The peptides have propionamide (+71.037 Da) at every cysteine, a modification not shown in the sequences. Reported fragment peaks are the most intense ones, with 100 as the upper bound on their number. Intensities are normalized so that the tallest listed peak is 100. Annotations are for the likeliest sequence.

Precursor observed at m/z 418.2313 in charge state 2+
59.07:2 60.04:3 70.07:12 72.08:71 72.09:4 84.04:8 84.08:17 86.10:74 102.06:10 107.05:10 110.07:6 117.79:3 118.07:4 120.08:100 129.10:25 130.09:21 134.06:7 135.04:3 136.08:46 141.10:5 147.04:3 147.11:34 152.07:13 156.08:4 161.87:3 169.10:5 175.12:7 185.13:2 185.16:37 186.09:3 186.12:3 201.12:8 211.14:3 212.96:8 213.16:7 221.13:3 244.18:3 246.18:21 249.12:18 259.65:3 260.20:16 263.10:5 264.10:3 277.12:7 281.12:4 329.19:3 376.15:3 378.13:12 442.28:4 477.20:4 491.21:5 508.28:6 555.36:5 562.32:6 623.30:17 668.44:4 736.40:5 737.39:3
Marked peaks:
  147.11 y(1)
  246.18 y(2)
  508.28 y(4)
  623.30 y(5)
  213.16 b(2)
  129.10 y(1)-H2O
  130.09 y(1)-NH3
  185.16 a(2)
  263.10 int DF
  378.13 int DFD
  477.20 int DFDV
  491.21 int LDFD
  72.08 imm. V
  84.08 imm. K-NH3
  86.10 imm. L/I
  120.08 imm. F
Peptide call: VLDFDVK [98%]
Formula: C39H62N8O12
Mass error: -0.8 ppm
Cleavages seen: 4 of 6
Protein's organism: Bos taurus
Precursor neutral mass: 834.448 Da
Stretches of unproven order: V1-L2, F4-D5

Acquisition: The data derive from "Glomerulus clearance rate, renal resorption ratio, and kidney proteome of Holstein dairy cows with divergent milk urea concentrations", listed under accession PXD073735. Organism: Bos taurus. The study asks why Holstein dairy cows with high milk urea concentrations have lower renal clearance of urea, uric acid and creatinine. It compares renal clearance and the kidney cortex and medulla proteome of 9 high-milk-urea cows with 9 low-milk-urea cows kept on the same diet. Sample conditions: strain: German Holstein; material: kidney cortex and medulla; medium: total mixed ration, 15% crude protein. The protease used was trypsin. Source instrument: Q Exactive HF.